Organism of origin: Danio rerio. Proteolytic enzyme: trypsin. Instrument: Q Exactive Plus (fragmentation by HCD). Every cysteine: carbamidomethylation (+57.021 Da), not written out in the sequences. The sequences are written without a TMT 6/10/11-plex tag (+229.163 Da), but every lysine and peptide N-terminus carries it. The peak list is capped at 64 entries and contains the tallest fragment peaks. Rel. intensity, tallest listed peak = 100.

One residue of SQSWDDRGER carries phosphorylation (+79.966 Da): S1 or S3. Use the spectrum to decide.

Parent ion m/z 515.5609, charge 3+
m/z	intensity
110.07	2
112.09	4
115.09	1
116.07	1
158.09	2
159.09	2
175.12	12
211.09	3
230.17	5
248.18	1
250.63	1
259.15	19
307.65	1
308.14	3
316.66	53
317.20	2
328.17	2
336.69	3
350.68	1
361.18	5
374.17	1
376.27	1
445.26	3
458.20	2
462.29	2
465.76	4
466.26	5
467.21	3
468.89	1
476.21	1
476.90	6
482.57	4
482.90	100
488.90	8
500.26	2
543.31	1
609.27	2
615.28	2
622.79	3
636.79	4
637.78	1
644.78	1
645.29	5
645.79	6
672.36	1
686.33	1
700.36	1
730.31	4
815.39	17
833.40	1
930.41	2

The site is S3, that is, SQS[+79.9663]WDDRGER. A fit to b1 at 317.20 and b2 at 445.26 is obtained with S3 and not with S1.

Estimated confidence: 98%
What each peak is: immonium R-NH3 112.09; y1-NH3 158.09; immonium W 159.09; y1 175.12; intact tag 230.17; y4-NH3^2 250.63; y4^2 259.15; y5-H2O^2 307.65; y5-NH3^2 308.14; y5^2 316.66; b1 317.20; y3 361.18; y6^2 374.17; b2 445.26; int DRGE 458.20; y7^2 467.21; parent-H3PO4^3 482.90; y4-NH3 500.26; y5-NH3 615.28; b9-H3PO4^2 636.79; b4-H3PO4 700.36; y6-NH3 730.31; b5-H3PO4 815.39; b6-H3PO4 930.41